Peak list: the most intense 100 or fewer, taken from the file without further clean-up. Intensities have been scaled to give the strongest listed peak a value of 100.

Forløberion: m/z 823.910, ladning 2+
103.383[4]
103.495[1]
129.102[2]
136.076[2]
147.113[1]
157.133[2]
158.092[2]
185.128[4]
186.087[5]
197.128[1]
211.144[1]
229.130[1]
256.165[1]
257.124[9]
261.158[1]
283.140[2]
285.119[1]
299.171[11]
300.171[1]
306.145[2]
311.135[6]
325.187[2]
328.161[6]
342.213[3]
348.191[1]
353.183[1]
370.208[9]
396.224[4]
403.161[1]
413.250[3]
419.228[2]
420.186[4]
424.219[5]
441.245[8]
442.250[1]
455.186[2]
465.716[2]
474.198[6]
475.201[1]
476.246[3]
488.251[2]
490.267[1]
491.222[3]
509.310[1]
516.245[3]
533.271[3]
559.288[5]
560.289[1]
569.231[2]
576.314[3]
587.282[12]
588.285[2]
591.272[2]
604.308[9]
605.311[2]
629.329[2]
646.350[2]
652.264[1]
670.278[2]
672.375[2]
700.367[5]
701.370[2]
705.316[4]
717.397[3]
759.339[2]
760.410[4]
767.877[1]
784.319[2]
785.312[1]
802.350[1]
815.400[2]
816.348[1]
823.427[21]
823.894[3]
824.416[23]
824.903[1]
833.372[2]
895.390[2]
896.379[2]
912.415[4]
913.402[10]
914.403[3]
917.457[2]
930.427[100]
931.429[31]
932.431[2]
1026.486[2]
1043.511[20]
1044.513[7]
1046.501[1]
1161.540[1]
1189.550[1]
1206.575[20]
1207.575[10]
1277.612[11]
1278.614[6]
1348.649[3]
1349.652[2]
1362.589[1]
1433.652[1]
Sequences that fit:
1. LANAAYIPQNDNTNK, confident
Modified residues: none | Chemical formula: C70H111N21O25 | Calculated mass: 1645.8060 Da | Explained intensity: 74% | Bond coverage: 12 of 14 | Measured neutral mass: 1645.805 Da | Residues whose order the peaks leave open: L1-A2, N12-T13
Assignments: y1-H2O 129.102 | immonium Y 136.076 | y1 147.113 | a2 157.133 | internal-AN-CO 158.092 | b2 185.128 | internal-AN 186.087 | internal-IP 211.144 | internal-ANA 257.124 | y2 261.158 | b3 299.171 | b3 M+1 300.171 | internal-AAY 306.145 | internal-ANAA 328.161 | a4 342.213 | internal-AYI 348.191 | b4-NH3 353.183 | b4 370.208 | a5 413.250 | internal-AAYI 419.228 | internal-NAAY 420.186 | b5-NH3 424.219 | b5 441.245 | b5 M+1 442.250 | internal-PQND 455.186 | y8²⁺ 465.716 | y4 476.246 | internal-PQNDN 569.231 | a6 576.314 | b6-NH3 587.282 | b6-NH3 M+1 588.285 | y5 591.272 | b6 604.308 | b6 M+1 605.311 | internal-PQNDNT 670.278 | b7-NH3 700.367 | b7-NH3 M+1 701.370 | y6 705.316 | b7 717.397 | precursor-NH3²⁺ 815.400 | y7-NH3 816.348 | y7 833.372 | y8-H2O 912.415 | y8-NH3 913.402 | y8-NH3 M+1 914.403 | y8 930.427 | y8 M+1 931.429 | y8 M+2 932.431 | y9-NH3 1026.486 | y9 1043.511 | y9 M+1 1044.513 | y10-NH3 1189.550 | y10 1206.575 | y10 M+1 1207.575 | y11 1277.612 | y11 M+1 1278.614 | y12 1348.649 | y12 M+1 1349.652

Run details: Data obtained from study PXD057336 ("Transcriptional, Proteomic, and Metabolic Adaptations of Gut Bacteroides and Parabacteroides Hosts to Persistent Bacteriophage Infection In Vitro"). The digest was prepared with trypsin. The peptide ions were fragmented by HCD; the mass spectrometer was Orbitrap Exploris 480.